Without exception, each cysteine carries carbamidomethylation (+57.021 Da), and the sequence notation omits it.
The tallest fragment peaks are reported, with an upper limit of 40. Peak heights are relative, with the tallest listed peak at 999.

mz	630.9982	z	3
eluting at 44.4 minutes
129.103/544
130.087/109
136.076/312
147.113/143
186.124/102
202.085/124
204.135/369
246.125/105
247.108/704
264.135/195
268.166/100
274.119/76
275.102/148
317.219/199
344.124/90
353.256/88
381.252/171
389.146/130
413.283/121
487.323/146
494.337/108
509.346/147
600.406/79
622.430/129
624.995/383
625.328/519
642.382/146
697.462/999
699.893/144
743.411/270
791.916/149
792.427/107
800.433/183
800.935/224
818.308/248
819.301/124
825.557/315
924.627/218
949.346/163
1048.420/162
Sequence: QYNSDNNMVKPLGLLGK - 0.99
PTMs: none
Theoretical neutral mass: 1889.9669 Da
Mass error: +3.1 ppm
Explained intensity: 82%
Protein: Retinoic acid early transcript 1E (RAET1E, Q8TD07)
Position in protein: 63-79
Taxon: Homo sapiens
Measured neutral mass: 1889.973 Da
Stretches of unproven order: Q1-Y2, N6-M8, G13-L14
Annotation: 147.11 -> y1; 204.14 -> y2; 317.22 -> y3; 487.32 -> y5; 600.41 -> y6; 697.46 -> y7; 825.56 -> y8; 413.28 -> y8^2; 924.63 -> y9; 642.38 -> y12^2; 699.89 -> y13^2; 743.41 -> y14^2; 800.43 -> y15^2; 129.10 -> y1-H2O; 130.09 -> y1-NH3; 186.12 -> y2-H2O; 791.92 -> y15-NH3^2; 274.12 -> b2-H2O; 275.10 -> b2-NH3; 389.15 -> b3-NH3; 818.31 -> b7-H2O; 949.35 -> b8-H2O; 1048.42 -> b9-H2O; 264.14 -> a2; 625.00 -> p-H2O^3; 625.33 -> p-NH3^3; 268.17 -> internal PLG; 381.25 -> internal PLGL; 494.34 -> internal PLGLL; 136.08 -> immonium Y; 800.94 -> y15^2+i

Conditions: Taxonomy: Homo sapiens. Fragmentation technique: HCD.